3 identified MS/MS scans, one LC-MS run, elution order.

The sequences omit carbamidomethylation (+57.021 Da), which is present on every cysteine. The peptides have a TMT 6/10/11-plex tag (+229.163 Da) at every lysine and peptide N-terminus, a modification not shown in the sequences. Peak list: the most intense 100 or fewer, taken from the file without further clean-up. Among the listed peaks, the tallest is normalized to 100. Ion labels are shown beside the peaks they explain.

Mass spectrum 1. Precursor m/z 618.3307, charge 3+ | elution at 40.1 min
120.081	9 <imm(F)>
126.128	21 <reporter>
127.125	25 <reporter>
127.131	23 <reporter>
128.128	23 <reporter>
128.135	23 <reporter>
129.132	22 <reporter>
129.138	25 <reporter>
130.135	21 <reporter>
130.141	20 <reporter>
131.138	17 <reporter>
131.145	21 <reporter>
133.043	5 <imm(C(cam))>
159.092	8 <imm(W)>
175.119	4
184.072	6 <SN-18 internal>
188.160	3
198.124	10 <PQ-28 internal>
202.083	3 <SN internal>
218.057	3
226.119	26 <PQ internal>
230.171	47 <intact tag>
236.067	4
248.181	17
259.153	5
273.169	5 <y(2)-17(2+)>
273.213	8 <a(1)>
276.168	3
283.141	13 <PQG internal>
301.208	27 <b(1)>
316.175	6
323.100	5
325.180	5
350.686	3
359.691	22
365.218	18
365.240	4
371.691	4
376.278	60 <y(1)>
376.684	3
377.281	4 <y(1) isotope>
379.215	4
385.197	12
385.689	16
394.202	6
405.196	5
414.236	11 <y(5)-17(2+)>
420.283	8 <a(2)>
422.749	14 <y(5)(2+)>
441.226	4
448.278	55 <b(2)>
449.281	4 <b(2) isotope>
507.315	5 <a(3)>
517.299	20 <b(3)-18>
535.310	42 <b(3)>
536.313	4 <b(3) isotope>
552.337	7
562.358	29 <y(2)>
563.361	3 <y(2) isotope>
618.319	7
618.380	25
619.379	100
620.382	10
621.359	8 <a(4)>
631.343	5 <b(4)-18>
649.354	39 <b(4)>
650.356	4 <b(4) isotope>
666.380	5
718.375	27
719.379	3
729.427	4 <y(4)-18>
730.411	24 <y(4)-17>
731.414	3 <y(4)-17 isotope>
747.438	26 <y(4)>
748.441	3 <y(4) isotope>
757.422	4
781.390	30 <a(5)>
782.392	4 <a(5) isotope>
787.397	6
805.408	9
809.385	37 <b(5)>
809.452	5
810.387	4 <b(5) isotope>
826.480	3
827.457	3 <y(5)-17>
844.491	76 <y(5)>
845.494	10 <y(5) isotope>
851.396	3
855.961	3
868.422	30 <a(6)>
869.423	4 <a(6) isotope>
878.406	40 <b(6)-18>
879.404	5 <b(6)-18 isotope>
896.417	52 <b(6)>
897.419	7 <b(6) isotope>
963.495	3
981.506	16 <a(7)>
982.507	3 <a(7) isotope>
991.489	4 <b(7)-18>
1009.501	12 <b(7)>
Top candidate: AFSNCSLPQGWK [confident, 99%]

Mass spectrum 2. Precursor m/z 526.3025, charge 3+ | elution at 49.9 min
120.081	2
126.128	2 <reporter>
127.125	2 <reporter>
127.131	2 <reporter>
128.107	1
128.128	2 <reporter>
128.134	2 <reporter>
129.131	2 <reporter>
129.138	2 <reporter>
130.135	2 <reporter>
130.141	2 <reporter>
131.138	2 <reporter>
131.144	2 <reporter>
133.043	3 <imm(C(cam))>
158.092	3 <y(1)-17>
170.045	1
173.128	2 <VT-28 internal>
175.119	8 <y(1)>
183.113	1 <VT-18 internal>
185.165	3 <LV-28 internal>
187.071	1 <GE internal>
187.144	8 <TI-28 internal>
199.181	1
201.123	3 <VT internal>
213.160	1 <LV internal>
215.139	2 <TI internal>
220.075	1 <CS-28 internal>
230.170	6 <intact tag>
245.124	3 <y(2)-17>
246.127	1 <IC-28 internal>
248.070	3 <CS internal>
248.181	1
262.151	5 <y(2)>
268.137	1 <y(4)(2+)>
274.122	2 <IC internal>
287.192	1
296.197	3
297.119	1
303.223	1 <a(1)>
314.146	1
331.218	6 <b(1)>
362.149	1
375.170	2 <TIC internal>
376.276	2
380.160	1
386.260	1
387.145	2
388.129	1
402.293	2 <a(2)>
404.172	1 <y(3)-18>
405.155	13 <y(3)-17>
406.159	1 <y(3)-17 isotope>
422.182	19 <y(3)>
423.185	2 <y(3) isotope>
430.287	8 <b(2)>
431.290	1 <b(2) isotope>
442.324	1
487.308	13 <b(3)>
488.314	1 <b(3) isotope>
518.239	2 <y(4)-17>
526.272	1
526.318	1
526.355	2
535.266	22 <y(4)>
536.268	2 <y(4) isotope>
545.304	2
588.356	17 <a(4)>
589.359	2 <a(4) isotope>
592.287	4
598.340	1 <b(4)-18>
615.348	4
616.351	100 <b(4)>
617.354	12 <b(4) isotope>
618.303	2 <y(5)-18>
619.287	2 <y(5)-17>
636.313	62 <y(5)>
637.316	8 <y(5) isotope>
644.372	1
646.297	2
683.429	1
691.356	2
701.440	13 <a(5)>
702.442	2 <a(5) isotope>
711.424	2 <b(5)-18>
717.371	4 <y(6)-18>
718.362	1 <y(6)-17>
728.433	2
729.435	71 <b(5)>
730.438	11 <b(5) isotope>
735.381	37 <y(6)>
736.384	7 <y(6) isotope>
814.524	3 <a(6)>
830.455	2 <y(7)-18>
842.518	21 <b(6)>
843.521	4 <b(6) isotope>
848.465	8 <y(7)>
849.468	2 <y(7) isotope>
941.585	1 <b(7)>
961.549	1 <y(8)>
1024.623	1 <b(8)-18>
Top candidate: TVGELLVTICSR [confident, 99%]

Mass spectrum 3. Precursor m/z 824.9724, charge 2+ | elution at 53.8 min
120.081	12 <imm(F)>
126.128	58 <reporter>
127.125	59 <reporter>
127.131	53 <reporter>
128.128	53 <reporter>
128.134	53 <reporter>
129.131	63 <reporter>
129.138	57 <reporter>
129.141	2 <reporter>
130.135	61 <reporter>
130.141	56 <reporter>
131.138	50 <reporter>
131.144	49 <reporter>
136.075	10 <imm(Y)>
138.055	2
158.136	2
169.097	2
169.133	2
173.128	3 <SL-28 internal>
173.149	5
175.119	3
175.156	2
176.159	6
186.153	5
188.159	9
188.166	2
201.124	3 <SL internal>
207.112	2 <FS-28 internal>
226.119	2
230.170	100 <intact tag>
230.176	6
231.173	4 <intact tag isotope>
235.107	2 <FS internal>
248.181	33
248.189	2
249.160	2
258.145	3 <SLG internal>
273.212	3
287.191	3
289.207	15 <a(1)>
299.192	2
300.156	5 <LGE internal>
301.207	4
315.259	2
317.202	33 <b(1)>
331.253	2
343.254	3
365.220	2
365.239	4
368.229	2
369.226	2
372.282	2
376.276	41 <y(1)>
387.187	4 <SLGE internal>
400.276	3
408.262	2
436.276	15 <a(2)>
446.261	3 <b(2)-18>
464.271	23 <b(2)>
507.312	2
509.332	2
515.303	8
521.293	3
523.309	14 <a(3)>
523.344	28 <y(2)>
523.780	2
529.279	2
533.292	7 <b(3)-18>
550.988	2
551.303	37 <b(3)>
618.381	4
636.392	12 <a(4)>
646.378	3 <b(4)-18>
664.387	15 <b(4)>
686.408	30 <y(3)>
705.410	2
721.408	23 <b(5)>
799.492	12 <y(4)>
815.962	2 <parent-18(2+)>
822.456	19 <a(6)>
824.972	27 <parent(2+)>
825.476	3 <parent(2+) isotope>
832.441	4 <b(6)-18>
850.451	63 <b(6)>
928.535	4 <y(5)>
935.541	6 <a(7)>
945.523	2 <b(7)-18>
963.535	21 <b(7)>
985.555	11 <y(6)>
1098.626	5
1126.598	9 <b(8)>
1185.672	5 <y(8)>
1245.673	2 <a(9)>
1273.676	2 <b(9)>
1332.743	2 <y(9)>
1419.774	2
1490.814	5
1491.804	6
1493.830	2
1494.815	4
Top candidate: SFSLGEIYFK [confident, 99%]

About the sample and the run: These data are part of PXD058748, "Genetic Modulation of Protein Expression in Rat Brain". Organism(s): Rattus norvegicus. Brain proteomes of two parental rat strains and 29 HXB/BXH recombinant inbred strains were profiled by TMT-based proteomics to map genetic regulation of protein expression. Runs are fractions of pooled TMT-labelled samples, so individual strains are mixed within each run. Conditions of this sample: material: whole brain. Peptides were generated by digestion with trypsin. The peptide ions were fragmented by HCD; the mass spectrometer was Orbitrap Fusion.